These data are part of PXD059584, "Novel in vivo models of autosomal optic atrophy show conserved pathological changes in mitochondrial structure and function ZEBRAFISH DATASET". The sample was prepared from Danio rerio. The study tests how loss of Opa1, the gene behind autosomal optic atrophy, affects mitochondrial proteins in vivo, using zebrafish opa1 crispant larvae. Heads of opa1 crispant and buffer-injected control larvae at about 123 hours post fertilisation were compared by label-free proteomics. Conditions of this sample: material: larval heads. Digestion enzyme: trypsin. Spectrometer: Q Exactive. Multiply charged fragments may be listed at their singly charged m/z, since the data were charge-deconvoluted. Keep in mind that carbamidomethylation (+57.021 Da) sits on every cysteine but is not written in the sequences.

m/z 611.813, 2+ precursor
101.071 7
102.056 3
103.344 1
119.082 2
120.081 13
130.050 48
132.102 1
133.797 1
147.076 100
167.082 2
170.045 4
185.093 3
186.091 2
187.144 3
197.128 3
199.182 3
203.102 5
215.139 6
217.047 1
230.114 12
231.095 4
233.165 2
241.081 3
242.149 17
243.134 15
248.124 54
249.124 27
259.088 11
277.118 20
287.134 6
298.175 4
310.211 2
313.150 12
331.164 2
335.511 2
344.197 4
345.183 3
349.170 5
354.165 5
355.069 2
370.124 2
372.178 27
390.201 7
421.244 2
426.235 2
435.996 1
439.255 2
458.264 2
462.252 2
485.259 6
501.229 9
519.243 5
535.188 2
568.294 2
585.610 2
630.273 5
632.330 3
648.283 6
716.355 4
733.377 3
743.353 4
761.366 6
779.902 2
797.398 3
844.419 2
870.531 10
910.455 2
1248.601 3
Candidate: EFLEELLTTQ
Estimated confidence: very strong
Modified residues: none
Chemical formula: C55H87N11O20
Calculated mass: 1221.6129 Da
Bonds covered: 8 of 9
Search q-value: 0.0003
Observed mass: 1221.611 Da
Peptide ends: one end was not made by the enzyme
Residues the ladder does not order: E1-F2
Marked peaks:
imm. Q 101.071
a1 102.056
imm. F 120.081
y1-NH3 130.050
y1 147.076
int TT-H2O 185.093
int LT-CO 187.144
int LT-H2O 197.128
int TT 203.102
int LT 215.139
y2-H2O 230.114
y2-NH3 231.095
int LE 243.134
y2 248.124
a2 249.124
b2 277.118
y3-H2O 331.164
y3 349.170
int LEE-H2O 354.165
int LEE 372.178
b3 390.201
y4 462.252
int LEEL 485.259
b4-H2O 501.229
b4 519.243
b5-H2O 630.273
b5 648.283
a6 733.377
b6-H2O 743.353
b6 761.366